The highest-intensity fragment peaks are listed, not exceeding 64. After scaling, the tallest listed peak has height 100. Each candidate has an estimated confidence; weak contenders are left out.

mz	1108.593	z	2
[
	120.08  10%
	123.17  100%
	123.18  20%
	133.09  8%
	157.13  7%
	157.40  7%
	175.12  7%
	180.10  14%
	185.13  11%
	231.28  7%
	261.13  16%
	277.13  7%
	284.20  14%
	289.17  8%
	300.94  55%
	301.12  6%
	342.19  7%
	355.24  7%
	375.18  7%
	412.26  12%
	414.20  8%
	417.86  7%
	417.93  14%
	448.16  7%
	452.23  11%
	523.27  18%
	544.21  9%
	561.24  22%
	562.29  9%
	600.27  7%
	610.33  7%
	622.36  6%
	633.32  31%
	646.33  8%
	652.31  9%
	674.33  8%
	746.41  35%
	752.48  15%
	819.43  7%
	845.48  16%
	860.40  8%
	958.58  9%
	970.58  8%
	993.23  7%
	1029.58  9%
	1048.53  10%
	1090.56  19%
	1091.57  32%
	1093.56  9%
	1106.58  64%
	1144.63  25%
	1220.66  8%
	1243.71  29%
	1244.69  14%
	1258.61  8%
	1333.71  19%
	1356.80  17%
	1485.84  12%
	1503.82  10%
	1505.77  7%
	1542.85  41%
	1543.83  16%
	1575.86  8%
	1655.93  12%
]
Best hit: IM(ox)NGELGEIVDALVIADQTAK
Chance of being right: 99%
Modified residues: oxidation on M2 | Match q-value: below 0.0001 | From protein: Peptide chain release factor 1 (prfA, A0A9Q3SW75) | Species: Leuconostoc gasicomitatum | Precursor neutral mass: 2215.171 Da
What each peak is: 562.29 y5 | 633.32 y6 | 746.41 y7 | 845.48 y8 | 958.58 y9 | 1029.58 y10 | 1144.63 y11 | 1243.71 y12 | 622.36 y12 2+ | 1356.80 y13 | 1485.84 y14 | 1542.85 y15 | 1655.93 y16 | 261.13 b2 | 375.18 b3 | 561.24 b5 | 674.33 b6 | 860.40 b8 | 1258.61 b12 | 544.21 b5-NH3 | 610.33 b6-CH4SO | 646.33 a6 | 284.20 internal-ALV | 301.12 internal-NGE | 414.20 internal-NGEL | 448.16 internal-M(ox)NGE

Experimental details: Recorded for this sample: material: bacterial cells; medium: meat simulation medium; time: exponential growth phase. Protease: trypsin. Instrument and fragmentation method: Q Exactive HF-X, HCD.